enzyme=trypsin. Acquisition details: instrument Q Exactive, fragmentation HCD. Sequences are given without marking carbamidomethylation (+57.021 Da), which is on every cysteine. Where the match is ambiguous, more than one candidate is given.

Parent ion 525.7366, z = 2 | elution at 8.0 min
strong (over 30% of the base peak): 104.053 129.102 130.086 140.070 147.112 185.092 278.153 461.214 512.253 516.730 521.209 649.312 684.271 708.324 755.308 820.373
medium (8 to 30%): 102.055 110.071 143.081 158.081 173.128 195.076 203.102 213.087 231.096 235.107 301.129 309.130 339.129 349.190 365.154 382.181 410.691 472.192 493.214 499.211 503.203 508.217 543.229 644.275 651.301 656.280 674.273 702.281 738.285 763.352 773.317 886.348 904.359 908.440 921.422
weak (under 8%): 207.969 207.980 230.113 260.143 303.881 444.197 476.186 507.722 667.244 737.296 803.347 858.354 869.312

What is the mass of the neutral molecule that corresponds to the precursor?
1049.459 Da, obtained as 2 × (m/z − 1.00728).

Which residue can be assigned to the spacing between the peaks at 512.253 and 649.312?
Measured gap 137.059 versus residue mass 137.059: a match to histidine (H).

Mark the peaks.
147.11 y1 +K | 278.15 y2 +M | 349.19 y3 +A | 512.25 y4 +Y | 649.31 y5 +H | 763.35 y6 +N | 382.18 y6^2 | 820.37 y7 +G | 410.69 y7^2 | 921.42 y8 +T | 461.21 y8^2 | 231.10 b2 +ET | 702.28 b6 | 773.32 b7 +A | 904.36 b8 +M | 129.10 y1-18 | 130.09 y1-17 | 260.14 y2-18 | 803.35 y7-17 | 213.09 b2-18 | 521.21 b5-18 | 684.27 b6-18 | 755.31 b7-18 | 886.35 b8-18 | 102.06 a1 | 203.10 a2 | 516.73 parent-18^2 | 235.11 int. YA | 301.13 int. HY | 309.13 int. GNH | 472.19 int. GNHY | 503.20 int. HYAM | 104.05 immonium M | 110.07 immonium H

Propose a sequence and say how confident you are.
{"ETGNHYAMK": "almost certain"}

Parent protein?
cAMP-dependent protein kinase catalytic subunit alpha (PRKACA, P17612), residues 65 to 73.